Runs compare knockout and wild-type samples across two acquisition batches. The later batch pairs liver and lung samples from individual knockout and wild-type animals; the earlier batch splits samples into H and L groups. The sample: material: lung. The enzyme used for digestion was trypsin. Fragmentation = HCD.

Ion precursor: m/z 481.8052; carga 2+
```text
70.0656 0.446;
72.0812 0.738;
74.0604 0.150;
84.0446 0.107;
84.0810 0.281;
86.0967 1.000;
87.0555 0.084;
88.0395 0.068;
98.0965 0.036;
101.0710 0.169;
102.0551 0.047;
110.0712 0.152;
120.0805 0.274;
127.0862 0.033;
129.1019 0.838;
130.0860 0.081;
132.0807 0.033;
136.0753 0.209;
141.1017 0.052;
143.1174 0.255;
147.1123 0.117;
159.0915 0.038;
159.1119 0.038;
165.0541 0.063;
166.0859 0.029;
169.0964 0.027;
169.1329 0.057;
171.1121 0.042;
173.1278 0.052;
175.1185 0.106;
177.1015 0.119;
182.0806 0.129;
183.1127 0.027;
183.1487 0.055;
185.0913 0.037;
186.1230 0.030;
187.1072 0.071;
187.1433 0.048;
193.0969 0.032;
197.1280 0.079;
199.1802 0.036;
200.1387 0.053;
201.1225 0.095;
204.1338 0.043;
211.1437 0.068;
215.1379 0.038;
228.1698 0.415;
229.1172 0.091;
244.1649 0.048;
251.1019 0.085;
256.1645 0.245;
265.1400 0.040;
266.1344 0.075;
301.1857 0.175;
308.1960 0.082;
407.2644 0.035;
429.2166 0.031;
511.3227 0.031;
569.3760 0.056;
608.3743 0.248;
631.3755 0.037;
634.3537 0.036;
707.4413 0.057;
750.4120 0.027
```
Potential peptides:
- (cam)-VVVPPLPGK (0.70)
- other (0.30)
Annotation: 70.0656 is P immonium; 72.0812 is V immonium; 84.0810 is K-NH3 immonium; 86.0967 is L/I immonium; 129.1019 is a1; 130.0860 is y1-NH3; 147.1123 is y1; 169.1329 is int. VP-CO; 183.1487 is int. PL-CO; 186.1230 is y2-H2O; 187.1072 is y2-NH3; 197.1280 is int. VP; 204.1338 is y2; 211.1437 is int. PL; 228.1698 is a2; 256.1645 is b2; 301.1857 is y3; 308.1960 is int. PPL; 407.2644 is int. VPPL; 511.3227 is y5; 608.3743 is y6; 707.4413 is y7